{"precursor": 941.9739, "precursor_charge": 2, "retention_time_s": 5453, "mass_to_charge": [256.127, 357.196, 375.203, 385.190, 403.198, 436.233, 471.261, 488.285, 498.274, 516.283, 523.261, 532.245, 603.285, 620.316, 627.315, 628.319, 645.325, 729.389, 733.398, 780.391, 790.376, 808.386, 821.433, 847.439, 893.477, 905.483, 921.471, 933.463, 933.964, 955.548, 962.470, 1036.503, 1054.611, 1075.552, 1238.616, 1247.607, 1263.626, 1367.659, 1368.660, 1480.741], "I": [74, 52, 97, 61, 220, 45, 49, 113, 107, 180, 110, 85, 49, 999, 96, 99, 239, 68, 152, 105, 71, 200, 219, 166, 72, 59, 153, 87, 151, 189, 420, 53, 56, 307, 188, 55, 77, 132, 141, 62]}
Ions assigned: none
Peptide candidates: no peptide assigned

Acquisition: Sample species: Adineta vaga. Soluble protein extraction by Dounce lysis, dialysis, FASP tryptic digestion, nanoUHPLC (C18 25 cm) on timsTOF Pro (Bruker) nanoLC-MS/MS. Experimental condition: material: whole animal soluble protein extract. Peptides were generated by digestion with trypsin. Data acquired on timsTOF Pro.